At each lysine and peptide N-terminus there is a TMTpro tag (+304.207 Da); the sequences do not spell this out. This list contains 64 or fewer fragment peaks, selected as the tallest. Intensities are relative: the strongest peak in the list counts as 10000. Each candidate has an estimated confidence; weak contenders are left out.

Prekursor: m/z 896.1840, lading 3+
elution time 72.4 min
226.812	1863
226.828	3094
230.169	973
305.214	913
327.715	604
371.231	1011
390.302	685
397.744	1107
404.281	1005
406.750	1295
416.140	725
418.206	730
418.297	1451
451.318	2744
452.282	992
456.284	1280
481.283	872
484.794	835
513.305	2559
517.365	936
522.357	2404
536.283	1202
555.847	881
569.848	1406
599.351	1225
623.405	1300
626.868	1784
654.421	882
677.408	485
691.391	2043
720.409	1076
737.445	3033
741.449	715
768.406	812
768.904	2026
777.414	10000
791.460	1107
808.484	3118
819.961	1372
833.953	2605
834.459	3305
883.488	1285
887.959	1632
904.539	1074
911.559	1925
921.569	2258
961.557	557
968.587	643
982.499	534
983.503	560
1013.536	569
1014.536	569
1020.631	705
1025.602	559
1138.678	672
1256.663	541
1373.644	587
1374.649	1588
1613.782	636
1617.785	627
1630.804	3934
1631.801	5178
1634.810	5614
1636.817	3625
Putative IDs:
  VIHSAVGGINEGDIVLANTAK, 99%
Modifications: only the fixed ones; Monoisotopic mass: 2685.5311 Da; Mass error: -0.3 ppm; Bond coverage: 19 of 20; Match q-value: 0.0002; Taxon: Bdellovibrio bacteriovorus; Precursor neutral mass: 2685.530 Da
Assignments: 305.214 is cleaved tag, 327.715 is b(3)++, 371.231 is b(4)++, 397.744 is b(5)-H2O++, 404.281 is b(1), 406.750 is b(5)++, 416.140 is internal NEGD, 451.318 is y(1), 452.282 is y(6)-H2O++, 456.284 is b(6)++, 484.794 is b(7)++, 513.305 is b(8)++, 517.365 is b(2), 522.357 is y(2), 569.848 is b(9)++, 623.405 is y(3), 626.868 is b(10)++, 654.421 is b(3), 691.391 is b(11)++, 737.445 is y(4), 741.449 is b(4), 768.406 is b(13)-H2O++, 768.904 is b(13)-NH3++, 777.414 is b(13)++, 791.460 is y(5)-NH3, 808.484 is y(5), 833.953 is b(14)++, 834.459 is b(14)++ isotope, 883.488 is b(15)++, 904.539 is y(6)-NH3, 911.559 is b(6), 921.569 is y(6), 968.587 is b(7), 1020.631 is y(7), 1025.602 is b(8), 1138.678 is b(9)
Probably co-isolated: INNYGFIETPYR (2+, m/z 895.97): 536.283 is y(4), 982.499 is y(8), 1013.536 is b(6), 1373.644 is y(11)

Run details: The sample derives from Bdellovibrio bacteriovorus HD100. Sample details: strain: HD100 and K-12 MG1655; material: cell pellet; genotype: wild type; medium: Ca/HEPES buffer. Enzyme: trypsin. The instrument used was Orbitrap Fusion Lumos.